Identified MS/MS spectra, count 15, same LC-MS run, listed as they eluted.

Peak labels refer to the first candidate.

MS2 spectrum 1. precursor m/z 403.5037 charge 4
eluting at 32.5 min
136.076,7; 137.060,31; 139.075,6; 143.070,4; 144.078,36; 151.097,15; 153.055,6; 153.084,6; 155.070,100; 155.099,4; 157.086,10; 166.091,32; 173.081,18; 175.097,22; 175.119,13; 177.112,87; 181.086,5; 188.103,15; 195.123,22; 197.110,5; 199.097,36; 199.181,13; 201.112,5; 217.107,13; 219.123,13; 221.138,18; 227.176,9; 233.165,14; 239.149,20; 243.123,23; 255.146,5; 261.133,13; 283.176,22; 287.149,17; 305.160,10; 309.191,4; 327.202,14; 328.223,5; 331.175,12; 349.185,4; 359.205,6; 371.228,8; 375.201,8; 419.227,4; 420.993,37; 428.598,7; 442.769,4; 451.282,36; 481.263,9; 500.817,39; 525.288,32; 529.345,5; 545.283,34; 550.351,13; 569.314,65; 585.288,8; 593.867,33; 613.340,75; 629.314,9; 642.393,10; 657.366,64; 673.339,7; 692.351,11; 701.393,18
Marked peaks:
175.119,y1+
199.181,a2+
227.176,b2+
328.223,b3+
428.598,y11+++
442.769,y7-NH3++
451.282,y7++
500.817,y8++
550.351,y9++
593.867,y10++
642.393,y11++
Candidate: LITPSVVSERLKIR - probable, 90%
Explained intensity: 15% | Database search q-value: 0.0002 | Taxon: Drosophila melanogaster

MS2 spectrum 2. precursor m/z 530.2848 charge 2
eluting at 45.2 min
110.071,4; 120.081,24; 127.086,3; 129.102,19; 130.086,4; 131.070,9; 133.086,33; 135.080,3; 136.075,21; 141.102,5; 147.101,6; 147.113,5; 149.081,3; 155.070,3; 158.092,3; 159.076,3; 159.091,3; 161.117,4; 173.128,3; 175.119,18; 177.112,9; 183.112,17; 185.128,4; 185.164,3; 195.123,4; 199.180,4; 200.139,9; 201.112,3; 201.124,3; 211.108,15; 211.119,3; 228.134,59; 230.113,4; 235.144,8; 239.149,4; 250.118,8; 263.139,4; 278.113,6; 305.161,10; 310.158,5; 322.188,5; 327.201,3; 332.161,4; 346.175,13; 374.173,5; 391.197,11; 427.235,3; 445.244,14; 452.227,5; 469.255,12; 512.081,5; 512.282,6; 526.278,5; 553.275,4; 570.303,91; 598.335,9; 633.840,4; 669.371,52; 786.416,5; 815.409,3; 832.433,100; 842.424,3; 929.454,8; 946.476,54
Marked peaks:
120.081,F immonium
136.075,Y immonium
158.092,y1-NH3+
173.128,internal VT-CO
175.119,y1+
183.112,internal VT-H2O
200.139,a2+
201.124,internal VT
211.108,b2-NH3+
228.134,b2+
235.144,internal YV-CO
250.118,internal NY-CO
263.139,internal YV
278.113,internal NY
305.161,y2-NH3+
322.188,y2+
374.173,b3-NH3+
391.197,b3+
452.227,y3-NH3+
469.255,y3+
553.275,y4-NH3+
570.303,y4+
669.371,y5+
815.409,y6-NH3+
832.433,y6+
929.454,y7-NH3+
946.476,y7+
Candidate: INYVTFFR - confident, 99%
Explained intensity: 71% | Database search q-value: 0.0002 | Taxon: Drosophila melanogaster

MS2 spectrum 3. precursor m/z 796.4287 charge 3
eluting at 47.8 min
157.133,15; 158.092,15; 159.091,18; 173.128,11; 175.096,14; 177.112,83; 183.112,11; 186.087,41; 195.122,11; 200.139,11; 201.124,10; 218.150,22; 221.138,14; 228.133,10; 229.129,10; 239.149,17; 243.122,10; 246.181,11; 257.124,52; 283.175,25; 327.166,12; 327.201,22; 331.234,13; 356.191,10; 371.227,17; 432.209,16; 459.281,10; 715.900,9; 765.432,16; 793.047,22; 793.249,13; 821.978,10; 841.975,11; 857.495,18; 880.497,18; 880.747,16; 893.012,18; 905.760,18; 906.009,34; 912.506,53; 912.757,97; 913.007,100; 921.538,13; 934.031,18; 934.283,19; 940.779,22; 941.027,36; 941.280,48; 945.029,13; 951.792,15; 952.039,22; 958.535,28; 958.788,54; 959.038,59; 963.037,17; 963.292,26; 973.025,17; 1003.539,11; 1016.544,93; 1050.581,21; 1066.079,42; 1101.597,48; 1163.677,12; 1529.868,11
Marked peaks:
158.092,a2+
173.128,y3++
186.087,b2+
229.129,a3+
246.181,y2+
257.124,b3+
356.191,b4+
371.227,internal ALVS
715.900,y14++
765.432,y15++
821.978,y16++
857.495,y17++
893.012,y18++
973.025,y19++
1016.544,y20++
1066.079,y21++
1101.597,y22++
1529.868,y15+
Candidate: NAAVSC(cam)AALVSSLRLANTAGDVVK - probable, 90%
Explained intensity: 28% | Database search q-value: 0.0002

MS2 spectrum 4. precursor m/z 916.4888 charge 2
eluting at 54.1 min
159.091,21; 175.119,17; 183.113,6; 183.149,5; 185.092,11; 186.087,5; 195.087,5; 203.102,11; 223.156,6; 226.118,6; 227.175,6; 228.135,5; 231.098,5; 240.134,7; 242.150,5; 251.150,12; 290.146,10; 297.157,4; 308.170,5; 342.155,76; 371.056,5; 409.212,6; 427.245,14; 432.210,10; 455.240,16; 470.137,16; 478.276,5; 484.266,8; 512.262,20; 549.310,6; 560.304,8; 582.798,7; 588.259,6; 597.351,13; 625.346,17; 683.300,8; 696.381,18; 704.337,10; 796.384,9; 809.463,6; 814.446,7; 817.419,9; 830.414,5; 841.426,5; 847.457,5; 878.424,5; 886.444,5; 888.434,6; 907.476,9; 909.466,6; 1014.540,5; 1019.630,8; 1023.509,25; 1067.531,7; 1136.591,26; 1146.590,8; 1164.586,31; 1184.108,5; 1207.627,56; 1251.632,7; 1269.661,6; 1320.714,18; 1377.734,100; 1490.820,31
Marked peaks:
175.119,y1+
195.087,internal GH
223.156,internal HL-CO
227.175,internal LI
228.135,internal IN
242.150,internal GIA
251.150,internal HL
290.146,y2+
308.170,internal GHL
342.155,b3+
427.245,a4+
455.240,b4+
484.266,a5+
512.262,b5+
597.351,a6+
625.346,b6+
683.300,y5+
696.381,b7+
796.384,y6+
809.463,b8+
814.446,y14++
907.476,precursor-H2O++
909.466,y7+
1023.509,y8+
1136.591,y9+
1207.627,y10+
1320.714,y11+
1377.734,y12+
1490.820,y13+
Candidate: FGHLGIAINLITYEDR - confident, 99%
Explained intensity: 67% | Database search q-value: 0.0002 | Taxon: Drosophila melanogaster

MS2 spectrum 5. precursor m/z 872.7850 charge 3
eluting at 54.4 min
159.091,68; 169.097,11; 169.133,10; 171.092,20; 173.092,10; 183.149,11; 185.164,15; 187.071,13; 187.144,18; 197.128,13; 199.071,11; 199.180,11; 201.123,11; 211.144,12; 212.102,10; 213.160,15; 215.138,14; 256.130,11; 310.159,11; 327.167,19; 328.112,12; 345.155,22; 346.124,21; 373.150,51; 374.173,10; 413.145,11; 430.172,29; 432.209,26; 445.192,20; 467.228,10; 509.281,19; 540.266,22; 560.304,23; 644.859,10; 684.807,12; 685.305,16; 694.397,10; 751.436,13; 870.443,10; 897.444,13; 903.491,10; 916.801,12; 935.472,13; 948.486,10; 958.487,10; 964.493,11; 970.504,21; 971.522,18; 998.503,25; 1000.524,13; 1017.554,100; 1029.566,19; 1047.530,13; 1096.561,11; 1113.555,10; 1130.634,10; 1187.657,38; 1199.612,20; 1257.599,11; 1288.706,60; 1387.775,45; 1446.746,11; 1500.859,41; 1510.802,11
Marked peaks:
183.149,internal LP-CO
185.164,internal IV-CO
187.071,internal GE
187.144,internal TI-CO
197.128,internal TI-H2O
201.123,internal VT
211.144,internal LP
213.160,internal IV
215.138,internal TI
327.167,internal PQT
345.155,a3+
373.150,b3+
413.145,b4-NH3+
430.172,b4+
445.192,internal DEVT
509.281,y9++
644.859,y12++
694.397,y13++
1000.524,y9-NH3+
1017.554,y9+
1029.566,y19++
1130.634,y10+
1187.657,y11+
1288.706,y12+
1387.775,y13+
1500.859,y14+
Candidate: (pyro)-QNFGEDEVTIIVTGLPQTSETVKK - probable, 90%
Explained intensity: 53% | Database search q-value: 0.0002 | Taxon: Drosophila melanogaster

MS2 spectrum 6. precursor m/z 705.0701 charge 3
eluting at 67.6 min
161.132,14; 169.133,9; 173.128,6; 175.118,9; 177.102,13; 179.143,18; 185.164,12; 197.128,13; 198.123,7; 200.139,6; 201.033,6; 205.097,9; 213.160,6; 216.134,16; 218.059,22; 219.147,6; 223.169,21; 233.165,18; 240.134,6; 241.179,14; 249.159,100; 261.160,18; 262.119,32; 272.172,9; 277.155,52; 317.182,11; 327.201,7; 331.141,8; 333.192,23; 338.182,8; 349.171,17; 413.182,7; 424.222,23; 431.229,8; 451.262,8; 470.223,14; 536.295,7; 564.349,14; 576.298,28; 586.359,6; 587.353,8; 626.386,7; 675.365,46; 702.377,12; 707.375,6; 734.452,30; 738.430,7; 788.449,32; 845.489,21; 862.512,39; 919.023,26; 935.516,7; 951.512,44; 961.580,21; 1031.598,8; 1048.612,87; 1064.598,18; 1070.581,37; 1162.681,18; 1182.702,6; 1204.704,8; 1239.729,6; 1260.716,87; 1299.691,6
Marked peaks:
169.133,internal PV-CO
185.164,internal VI-CO
197.128,internal PV
198.123,internal SK-H2O
213.160,internal VI
216.134,internal SK
233.165,internal LF-CO
249.159,a2+
261.160,internal LF
277.155,b2+
317.182,internal TSK
327.201,internal LVN
349.171,y3+
424.222,b3+
576.298,y5+
586.359,internal PVIYL
675.365,y6+
707.375,b6-H2O+
738.430,y13++
788.449,y7+
845.489,y15++
919.023,y16++
951.512,y8+
1031.598,b9-H2O+
1064.598,y9+
1162.681,b10+
1260.716,y11+
Candidate: YLFLTSKPVIYLVNLSDK - confident, 99%
Explained intensity: 54% | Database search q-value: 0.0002
Probable co-eluting peptide: GFGVSVQGIIIYR/2 at m/z 704.90, with y1+ 175.118, b2+ 205.097, b3+ 262.119, y2+ 338.182, y3+ 451.262, y4+ 564.349, y6+ 734.452, y7+ 862.512, y8+ 961.580, y9+ 1048.612, y11+ 1204.704

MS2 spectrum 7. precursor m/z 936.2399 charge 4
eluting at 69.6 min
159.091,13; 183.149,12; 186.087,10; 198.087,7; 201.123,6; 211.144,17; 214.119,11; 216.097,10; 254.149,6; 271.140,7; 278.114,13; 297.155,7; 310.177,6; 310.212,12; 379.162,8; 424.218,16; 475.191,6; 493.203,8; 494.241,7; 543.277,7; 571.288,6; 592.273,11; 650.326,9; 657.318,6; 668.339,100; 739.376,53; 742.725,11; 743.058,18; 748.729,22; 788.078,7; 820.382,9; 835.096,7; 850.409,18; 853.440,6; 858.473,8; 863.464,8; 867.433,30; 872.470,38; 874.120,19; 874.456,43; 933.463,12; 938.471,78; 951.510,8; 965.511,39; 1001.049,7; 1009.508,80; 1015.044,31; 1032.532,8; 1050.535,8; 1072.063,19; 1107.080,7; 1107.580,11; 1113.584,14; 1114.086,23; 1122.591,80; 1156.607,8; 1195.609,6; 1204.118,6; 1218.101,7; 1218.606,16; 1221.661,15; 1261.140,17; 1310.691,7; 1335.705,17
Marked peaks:
159.091,W immonium
186.087,internal AN
198.087,internal NT-H2O
201.123,a2+
214.119,internal VN
216.097,internal NT
271.140,internal AAQ
278.114,internal NY
297.155,internal QAP
310.177,y2+
379.162,internal NTY
424.218,y4+
493.203,internal NTYN
543.277,b5+
571.288,y5+
657.318,b6+
668.339,y6+
739.376,y7+
748.729,b21+++
820.382,b7+
850.409,y8-NH3+
863.464,b17-H2O++
867.433,y8+
872.470,b17++
874.120,b24+++
874.456,b24+++ M+1
933.463,b8+
938.471,y9+
965.511,b18++
1009.508,y10+
1015.044,b19++
1032.532,b9+
1072.063,b20++
1113.584,b21-H2O++
1114.086,b21-NH3++
1122.591,y11+
1195.609,b22-NH3++
1204.118,b22++
1221.661,y12+
1261.140,b23++
1335.705,y13+
Candidate: DLDKANYIVGGLRAGTVWVNTYNVLAAQAPFGGYK - confident, 99%
Explained intensity: 81% | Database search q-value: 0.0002

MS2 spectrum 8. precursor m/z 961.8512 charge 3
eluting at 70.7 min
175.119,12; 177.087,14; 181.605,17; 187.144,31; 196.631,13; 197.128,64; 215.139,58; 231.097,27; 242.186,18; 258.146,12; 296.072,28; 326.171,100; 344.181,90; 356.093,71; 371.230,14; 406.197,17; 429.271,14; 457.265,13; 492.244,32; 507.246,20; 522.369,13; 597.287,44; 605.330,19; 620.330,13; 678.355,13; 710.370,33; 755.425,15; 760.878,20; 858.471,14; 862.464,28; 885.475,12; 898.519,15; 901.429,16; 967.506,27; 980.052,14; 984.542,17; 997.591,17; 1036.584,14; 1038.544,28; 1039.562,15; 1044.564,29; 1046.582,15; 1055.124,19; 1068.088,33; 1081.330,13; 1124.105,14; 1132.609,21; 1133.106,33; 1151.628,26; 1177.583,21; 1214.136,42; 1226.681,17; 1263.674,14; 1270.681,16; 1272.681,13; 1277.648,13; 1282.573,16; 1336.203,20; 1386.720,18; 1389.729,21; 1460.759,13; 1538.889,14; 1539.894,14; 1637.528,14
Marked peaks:
177.087,y2+
187.144,a2+
197.128,b2-H2O+
215.139,b2+
231.097,internal TE
242.186,internal LK
258.146,internal KE
326.171,b3-H2O+
344.181,b3+
371.230,internal LKE
406.197,internal EIY
429.271,a4+
457.265,b4+
492.244,internal KEYA
507.246,internal TEIY
597.287,y5+
620.330,b5+
710.370,y6+
760.878,b13++
967.506,y9+
980.052,y18-H2O++
1038.544,y10+
1068.088,y20++
1132.609,y21++
1133.106,y21++ M+1
1151.628,y11+
1214.136,y22++
1270.681,y23++
Candidate: ITEIYEGTSEIQRLVIAGSILKEYAS - confident, 99%
Explained intensity: 57% | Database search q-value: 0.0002 | Taxon: Drosophila melanogaster

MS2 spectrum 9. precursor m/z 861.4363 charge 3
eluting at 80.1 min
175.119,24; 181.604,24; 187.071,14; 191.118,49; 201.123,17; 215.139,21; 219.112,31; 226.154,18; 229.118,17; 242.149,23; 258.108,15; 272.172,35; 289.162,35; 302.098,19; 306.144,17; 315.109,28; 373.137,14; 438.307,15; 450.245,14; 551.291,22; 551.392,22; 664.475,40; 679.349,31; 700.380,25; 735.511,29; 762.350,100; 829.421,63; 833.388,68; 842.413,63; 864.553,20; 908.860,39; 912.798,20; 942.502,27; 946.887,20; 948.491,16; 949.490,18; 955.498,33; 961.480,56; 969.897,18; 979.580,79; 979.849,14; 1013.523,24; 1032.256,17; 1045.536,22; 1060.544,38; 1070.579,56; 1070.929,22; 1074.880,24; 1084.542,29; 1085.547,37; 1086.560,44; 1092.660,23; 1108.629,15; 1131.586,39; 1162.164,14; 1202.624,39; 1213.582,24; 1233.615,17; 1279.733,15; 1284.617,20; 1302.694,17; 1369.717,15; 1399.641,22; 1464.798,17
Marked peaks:
175.119,y1+
450.245,y3+
551.291,y4+
679.349,y5+
700.380,b6+
829.421,b7+
842.413,y6+
942.502,b8+
955.498,y7+
1084.542,y8+
1085.547,y8+ M+1
1213.582,y9+
1284.617,y10+
1369.717,b12+
1399.641,y11+
Candidate: MDRALLELQLDAEELYQTFQR - confident, 99%
Explained intensity: 24% | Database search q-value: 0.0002 | Taxon: Drosophila melanogaster

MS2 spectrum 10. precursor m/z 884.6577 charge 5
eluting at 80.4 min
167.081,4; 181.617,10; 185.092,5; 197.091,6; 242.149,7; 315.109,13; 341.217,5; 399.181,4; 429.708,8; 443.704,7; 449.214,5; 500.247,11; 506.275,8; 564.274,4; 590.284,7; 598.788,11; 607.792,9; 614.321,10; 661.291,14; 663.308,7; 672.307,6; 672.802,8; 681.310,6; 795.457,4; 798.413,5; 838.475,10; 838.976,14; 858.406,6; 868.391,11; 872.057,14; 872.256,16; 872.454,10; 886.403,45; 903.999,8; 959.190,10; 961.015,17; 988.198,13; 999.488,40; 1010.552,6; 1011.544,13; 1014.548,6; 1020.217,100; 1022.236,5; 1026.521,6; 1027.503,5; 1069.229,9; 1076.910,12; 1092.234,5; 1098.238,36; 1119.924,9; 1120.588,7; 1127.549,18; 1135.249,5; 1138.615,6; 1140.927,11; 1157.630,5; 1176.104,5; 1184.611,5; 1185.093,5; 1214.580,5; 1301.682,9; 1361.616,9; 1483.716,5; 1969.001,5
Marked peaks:
167.081,internal PS-H2O
185.092,internal PS
242.149,internal LQ
341.217,internal QLV
399.181,b7-H2O++
443.704,b8++
449.214,b3+
500.247,b9++
564.274,b10++
598.788,b11-H2O++
607.792,b11++
661.291,b5+
672.307,b12-H2O++
672.802,b12-NH3++
681.310,b12++
838.475,y15++
838.976,y15++ M+1
858.406,a8+
868.391,b8-H2O+
886.403,b8+
903.999,y16++
961.015,y17++
999.488,b9+
1010.552,y18++
1020.217,y27+++
1069.229,y28+++
1098.238,y29+++
1127.549,b10+
1140.927,y30+++
1157.630,y10-NH3+
1214.580,b11+
1361.616,b12+
Candidate: EYRPDGPALQSM(ox)PSEQIRSQLVNMSTVLTRAVSIVYPNR - probable, 90%
Explained intensity: 64% | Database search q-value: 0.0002 | Taxon: Drosophila melanogaster

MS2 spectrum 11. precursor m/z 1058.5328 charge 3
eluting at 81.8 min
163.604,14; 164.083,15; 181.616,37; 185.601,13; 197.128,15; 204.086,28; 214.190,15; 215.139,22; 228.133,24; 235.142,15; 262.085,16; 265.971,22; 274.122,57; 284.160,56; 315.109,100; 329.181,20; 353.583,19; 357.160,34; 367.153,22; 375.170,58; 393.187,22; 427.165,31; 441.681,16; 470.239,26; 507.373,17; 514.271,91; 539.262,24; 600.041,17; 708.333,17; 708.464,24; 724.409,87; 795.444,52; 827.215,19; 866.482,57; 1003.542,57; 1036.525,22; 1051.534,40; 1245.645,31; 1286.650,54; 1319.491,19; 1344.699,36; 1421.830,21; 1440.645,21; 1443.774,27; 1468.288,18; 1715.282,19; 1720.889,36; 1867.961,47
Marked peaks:
197.128,internal TL-H2O
215.139,internal TL
228.133,internal LN
262.085,internal C(cam)T
274.122,b2+
329.181,internal TLN
357.160,b3-H2O+
375.170,b3+
470.239,b4-H2O+
514.271,y5+
724.409,y7+
795.444,y8+
866.482,y9+
1003.542,y10+
1245.645,y12+
1286.650,y24++
1344.699,y13+
1443.774,y14+
Candidate: LC(cam)TLNPSSTVAYFFEVVNQHAAPIPQGGR - probable, 90%
Explained intensity: 49% | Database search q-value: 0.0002 | Taxon: Drosophila melanogaster

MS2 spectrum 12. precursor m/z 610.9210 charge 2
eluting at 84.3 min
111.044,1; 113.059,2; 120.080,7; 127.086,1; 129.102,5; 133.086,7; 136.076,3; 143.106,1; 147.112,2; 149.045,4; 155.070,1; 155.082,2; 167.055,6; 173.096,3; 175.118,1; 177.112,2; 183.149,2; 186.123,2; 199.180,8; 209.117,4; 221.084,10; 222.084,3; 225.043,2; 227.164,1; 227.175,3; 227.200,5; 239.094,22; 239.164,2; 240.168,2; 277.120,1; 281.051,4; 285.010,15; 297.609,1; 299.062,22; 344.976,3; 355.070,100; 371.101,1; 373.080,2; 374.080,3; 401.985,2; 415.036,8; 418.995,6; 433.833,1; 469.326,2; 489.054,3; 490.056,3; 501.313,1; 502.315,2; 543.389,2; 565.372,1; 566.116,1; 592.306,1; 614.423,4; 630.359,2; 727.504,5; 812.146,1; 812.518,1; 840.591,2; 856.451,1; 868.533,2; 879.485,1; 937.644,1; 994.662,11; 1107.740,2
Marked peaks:
129.102,y1-H2O+
147.112,y1+
199.180,a2+
227.175,b2+
469.326,y9++
543.389,y5+
614.423,y6+
727.504,y7+
840.591,y8+
937.644,y9+
994.662,y10+
1107.740,y11+
Candidate: ILGPILALVALK - probable, 90%
Explained intensity: 14% | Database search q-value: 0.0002 | Taxon: Drosophila melanogaster

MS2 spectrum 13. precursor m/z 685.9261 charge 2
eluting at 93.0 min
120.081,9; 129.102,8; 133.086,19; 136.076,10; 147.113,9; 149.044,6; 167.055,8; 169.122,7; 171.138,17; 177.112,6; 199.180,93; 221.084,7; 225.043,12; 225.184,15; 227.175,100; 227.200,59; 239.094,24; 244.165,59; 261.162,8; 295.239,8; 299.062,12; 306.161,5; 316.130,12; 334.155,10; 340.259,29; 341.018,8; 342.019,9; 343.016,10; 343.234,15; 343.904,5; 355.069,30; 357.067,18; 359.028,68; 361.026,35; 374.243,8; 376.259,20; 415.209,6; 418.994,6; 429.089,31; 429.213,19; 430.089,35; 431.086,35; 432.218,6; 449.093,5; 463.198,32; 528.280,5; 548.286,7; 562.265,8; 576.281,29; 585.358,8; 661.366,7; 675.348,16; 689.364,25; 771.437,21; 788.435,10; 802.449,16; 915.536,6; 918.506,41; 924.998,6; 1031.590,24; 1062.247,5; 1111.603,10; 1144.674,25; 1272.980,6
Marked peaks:
120.081,F immonium
129.102,y1-H2O+
147.113,y1+
199.180,a2+
227.175,b2+
244.165,y2+
340.259,b3+
343.234,y3+
374.243,internal LIF
429.213,internal WEI
463.198,internal FWE
528.280,internal WEIV
576.281,internal IFWE
585.358,y5+
771.437,y6+
915.536,b7+
918.506,y7+
1031.590,y8+
1144.674,y9+
Candidate: LLLIFWEIVPK - confident, 99%
Explained intensity: 44% | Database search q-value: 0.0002 | Taxon: Drosophila melanogaster

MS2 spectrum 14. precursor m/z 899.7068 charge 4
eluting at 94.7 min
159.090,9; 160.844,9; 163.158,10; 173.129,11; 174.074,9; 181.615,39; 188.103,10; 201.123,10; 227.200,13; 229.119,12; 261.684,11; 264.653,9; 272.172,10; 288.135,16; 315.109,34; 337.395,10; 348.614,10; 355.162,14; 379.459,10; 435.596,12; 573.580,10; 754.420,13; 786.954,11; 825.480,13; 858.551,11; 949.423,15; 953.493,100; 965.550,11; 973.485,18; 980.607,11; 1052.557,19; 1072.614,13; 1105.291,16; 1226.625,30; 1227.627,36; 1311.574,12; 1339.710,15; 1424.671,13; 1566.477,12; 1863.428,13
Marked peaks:
173.129,a2+
201.123,b2+
272.172,y2+
355.162,b4-NH3+
953.493,y8+
973.485,y17++
1052.557,y9+
1226.625,y11+
1227.627,y11+ M+1
1311.574,b12+
1339.710,y12+
1424.671,b13+
Candidate: SIGNYIYDVDGNILLDVYTQISSVPLGYNHPR - probable, 90%
Explained intensity: 43% | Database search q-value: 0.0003

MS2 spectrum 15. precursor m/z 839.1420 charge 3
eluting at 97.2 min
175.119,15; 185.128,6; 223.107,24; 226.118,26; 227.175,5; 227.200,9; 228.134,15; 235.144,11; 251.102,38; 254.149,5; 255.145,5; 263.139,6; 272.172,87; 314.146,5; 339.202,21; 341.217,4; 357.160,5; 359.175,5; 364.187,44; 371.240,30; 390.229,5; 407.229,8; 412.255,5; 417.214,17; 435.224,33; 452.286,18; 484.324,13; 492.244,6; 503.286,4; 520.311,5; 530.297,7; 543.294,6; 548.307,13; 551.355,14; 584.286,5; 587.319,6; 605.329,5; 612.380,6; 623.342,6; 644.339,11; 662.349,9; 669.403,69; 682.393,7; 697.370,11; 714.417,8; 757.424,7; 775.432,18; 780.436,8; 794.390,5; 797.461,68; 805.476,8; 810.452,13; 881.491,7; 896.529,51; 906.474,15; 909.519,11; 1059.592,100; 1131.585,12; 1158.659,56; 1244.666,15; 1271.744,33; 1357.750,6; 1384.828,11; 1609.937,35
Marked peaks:
175.119,y1+
185.128,internal LA
223.107,a2+
226.118,internal PQ
227.175,internal IL
228.134,internal VQ
235.144,internal VY-CO
251.102,b2+
255.145,y2-NH3+
263.139,internal VY
272.172,y2+
314.146,internal QGQ
339.202,internal PQI
341.217,internal QLV
357.160,internal MPQ
359.175,internal GGIM
364.187,b3+
371.240,y3+
407.229,a4+
417.214,b4-H2O+
435.224,b4+
452.286,internal PQIL
484.324,y4+
520.311,a5+
530.297,y9++
548.307,b5+
551.355,internal PQILV
587.319,b6-H2O+
605.329,b6+
612.380,y5+
644.339,b7-H2O+
662.349,b7+
669.403,y6+
714.417,internal PQILVY
757.424,b8-H2O+
775.432,b8+
780.436,y7-NH3+
797.461,y7+
805.476,y14++
896.529,y8+
906.474,b9+
1059.592,y9+
1131.585,b11+
1158.659,y10+
1244.666,b12+
1271.744,y11+
1357.750,b13+
1384.828,y12+
1609.937,y14+
Candidate: SYLALGGIMPQILVYVQGQLVPR - confident, 99%
Explained intensity: 91% | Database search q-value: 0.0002 | Taxon: Drosophila melanogaster

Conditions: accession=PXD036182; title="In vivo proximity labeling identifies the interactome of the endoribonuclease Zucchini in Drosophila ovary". Species of origin: Drosophila melanogaster. Proteins were digested with trypsin. Tandem mass spectra were obtained on Orbitrap Eclipse by means of HCD fragmentation.